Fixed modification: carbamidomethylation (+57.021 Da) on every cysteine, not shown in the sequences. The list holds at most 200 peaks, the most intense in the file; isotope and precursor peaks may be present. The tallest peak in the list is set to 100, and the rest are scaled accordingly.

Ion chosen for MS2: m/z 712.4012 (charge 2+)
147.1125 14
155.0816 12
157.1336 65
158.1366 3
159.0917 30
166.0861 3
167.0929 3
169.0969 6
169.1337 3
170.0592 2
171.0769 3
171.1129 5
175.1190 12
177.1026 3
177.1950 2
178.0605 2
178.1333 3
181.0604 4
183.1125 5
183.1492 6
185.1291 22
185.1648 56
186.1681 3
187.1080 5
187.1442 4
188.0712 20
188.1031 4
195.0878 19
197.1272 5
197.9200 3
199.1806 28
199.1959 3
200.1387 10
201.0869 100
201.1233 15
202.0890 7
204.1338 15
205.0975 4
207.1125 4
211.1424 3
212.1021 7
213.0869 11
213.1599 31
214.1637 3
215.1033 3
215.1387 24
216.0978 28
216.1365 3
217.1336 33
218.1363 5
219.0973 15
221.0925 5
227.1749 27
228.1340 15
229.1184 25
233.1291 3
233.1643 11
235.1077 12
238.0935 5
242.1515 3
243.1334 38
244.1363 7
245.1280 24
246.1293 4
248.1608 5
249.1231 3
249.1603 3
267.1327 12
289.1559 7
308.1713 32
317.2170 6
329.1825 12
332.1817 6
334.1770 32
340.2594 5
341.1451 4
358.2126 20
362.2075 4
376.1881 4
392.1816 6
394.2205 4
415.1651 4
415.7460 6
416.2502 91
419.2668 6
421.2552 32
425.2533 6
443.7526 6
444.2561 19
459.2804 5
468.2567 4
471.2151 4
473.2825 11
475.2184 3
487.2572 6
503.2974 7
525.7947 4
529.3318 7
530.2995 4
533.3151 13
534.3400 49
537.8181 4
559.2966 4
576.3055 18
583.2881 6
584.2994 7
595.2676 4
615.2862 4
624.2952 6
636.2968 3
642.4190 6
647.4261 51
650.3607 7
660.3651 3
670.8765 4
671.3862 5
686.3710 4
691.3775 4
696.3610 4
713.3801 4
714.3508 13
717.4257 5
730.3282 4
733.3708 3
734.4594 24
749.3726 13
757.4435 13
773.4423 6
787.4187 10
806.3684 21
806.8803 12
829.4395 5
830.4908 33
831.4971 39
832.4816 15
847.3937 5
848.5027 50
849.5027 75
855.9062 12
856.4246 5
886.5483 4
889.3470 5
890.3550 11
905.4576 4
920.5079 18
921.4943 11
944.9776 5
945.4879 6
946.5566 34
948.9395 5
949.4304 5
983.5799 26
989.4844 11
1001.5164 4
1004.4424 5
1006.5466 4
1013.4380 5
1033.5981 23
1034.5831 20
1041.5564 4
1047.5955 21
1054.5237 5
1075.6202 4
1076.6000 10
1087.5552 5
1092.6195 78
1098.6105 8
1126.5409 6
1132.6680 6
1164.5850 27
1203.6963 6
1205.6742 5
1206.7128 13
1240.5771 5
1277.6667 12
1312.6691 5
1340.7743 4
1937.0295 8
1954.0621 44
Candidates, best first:
#1 GHLILLSNPFIEA | 99%
PTMs: none | Calculated monoisotopic mass: 1422.7871 Da | Bond coverage: 10 of 12 | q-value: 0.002 | Protein match: Endothelin-converting enzyme 1 (NEMVEDRAFT_v1g105766, A7S632) | Position in protein: 320-332 | Organism: Nematostella vectensis | Observed mass: 1422.788 Da | Peptide ends: one end was not made by the enzyme
Peak assignments:
219.0973,y2
332.1817,y3
576.3055,y5
195.0878,b2
308.1713,b3
421.2552,b4
534.3400,b5
647.4261,b6
734.4594,b7
848.5027,b8
473.2825,b9^2
1092.6195,b10
201.0869,y2-H2O
1098.6105,y10-H2O
830.4908,b8-H2O
415.7460,b8-H2O^2
167.0929,a2
340.2594,internal-LIL
358.2126,internal-PFI
487.2572,internal-PFIE
202.0890,y2-H2O 13C

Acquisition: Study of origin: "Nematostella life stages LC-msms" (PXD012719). Taxon: Nematostella vectensis. Proteins were cut into peptides with trypsin. Spectra from Q Exactive. Multiply charged fragments may be listed at their singly charged m/z, since the data were charge-deconvoluted.